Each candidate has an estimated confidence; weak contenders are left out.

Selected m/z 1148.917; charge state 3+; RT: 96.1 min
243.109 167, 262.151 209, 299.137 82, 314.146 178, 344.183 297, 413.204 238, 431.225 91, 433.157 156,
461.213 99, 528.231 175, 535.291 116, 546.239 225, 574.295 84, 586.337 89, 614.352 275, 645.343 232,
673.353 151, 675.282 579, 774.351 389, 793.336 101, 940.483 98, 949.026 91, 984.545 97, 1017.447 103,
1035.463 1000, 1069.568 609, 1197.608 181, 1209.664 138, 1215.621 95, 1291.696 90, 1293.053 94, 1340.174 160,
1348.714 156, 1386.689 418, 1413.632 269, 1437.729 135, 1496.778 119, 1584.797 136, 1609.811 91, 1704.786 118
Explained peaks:
262.151 → y2
940.483 → y8
1197.608 → y10
1496.778 → y12
1215.621 → y20 2+
1386.689 → y24 2+
673.353 → b6
Top hit: VKESQTPASSPTFFQAELWIKELTSVYDSR (prob. 60%) / something else (prob. 40%)
Measured neutral mass: 3443.729 Da

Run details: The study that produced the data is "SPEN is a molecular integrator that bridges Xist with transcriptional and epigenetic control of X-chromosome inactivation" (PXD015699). Sample: Mus musculus. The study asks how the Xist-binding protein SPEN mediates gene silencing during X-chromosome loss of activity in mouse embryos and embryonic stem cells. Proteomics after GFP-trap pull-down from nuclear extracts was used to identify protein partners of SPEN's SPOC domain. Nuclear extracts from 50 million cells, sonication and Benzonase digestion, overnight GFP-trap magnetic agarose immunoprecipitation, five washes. Conditions of this sample: material: nuclear extract; extract: GFP-trap immunoprecipitate. The proteins were cleaved with trypsin. The mass spectrometer used was Q Exactive HF-X, with HCD as the fragmentation method.